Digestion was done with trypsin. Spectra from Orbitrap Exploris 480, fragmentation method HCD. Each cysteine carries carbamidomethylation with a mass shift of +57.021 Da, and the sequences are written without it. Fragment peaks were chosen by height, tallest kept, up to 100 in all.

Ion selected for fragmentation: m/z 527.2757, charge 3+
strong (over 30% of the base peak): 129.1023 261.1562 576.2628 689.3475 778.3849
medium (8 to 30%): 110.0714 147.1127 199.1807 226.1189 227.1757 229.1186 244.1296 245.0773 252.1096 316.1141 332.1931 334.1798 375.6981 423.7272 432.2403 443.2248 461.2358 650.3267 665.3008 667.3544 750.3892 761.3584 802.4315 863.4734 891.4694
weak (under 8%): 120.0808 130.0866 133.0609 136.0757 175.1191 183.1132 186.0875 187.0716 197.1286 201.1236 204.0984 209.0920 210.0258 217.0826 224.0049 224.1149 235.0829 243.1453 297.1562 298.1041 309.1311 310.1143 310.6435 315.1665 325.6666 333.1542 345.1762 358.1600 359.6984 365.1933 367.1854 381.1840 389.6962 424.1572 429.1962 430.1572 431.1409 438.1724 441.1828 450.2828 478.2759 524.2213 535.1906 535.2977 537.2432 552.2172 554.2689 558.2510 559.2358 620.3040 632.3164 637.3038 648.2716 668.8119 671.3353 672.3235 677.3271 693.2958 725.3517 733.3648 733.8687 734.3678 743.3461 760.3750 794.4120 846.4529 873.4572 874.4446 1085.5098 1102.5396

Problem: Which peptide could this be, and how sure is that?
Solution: LLNHGDQILDEANK
Conf.: 99%
Not ruled out: nothing close

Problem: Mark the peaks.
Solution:
778.3849 → b7
576.2628 → y5
689.3475 → y6
129.1023 → y1-H2O
261.1562 → y2
891.4694 → b8
332.1931 → y3
461.2358 → y4
650.3267 → b6
199.1807 → a2
245.0773 → internal DE
147.1127 → y1
244.1296 → y2-NH3
761.3584 → b7-NH3
229.1186 → internal LD
750.3892 → a7
316.1141 → internal DEA
863.4734 → a8
252.1096 → internal NH
443.2248 → y4-H2O
110.0714 → imm. H
802.4315 → y7
227.1757 → b2
358.1600 → internal LDE
424.1572 → internal NHGD
389.6962 → b7(2+)
874.4446 → b8-NH3
760.3750 → b7-H2O
559.2358 → y5-NH3
217.0826 → internal DE-CO
478.2759 → b4
201.1236 → internal LD-CO
620.3040 → y11(2+)
130.0866 → y1-NH3
450.2828 → a4
1102.5396 → y10
438.1724 → internal HGDQ
345.1762 → y6(2+)
429.1962 → internal LDEA
315.1665 → y3-NH3
535.2977 → b5
310.1143 → internal HGD
558.2510 → y5-H2O
672.3235 → y6-NH3
668.8119 → y12-NH3(2+)
430.1572 → internal DEAN
224.1149 → internal NH-CO
632.3164 → b6-H2O
725.3517 → y13-NH3(2+)
734.3678 → y13(2+)+i
677.3271 → y12(2+)
325.6666 → b6(2+)
365.1933 → internal LNH
186.0875 → internal AN
298.1041 → internal DEA-H2O
381.1840 → b7-NH3(2+)
733.8687 → y13(2+)
671.3353 → y6-H2O
873.4572 → b8-H2O
309.1311 → internal NHG
243.1453 → y2-H2O
1085.5098 → y10-NH3

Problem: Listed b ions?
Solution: b2, b4, b5, b6, b7 and b8.

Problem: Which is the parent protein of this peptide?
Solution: Beta-amylase (BMY1, P10538, Glycine max), residues 271 to 284; the same sequence is also encoded elsewhere (other genes: 8).

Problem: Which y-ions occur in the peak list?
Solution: y1, y2, y3, y4, y5, y6, y7, y10, y11, y12 and y13.

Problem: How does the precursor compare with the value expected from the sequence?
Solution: A theoretical m/z of 527.2740 puts the error at +3.2 ppm.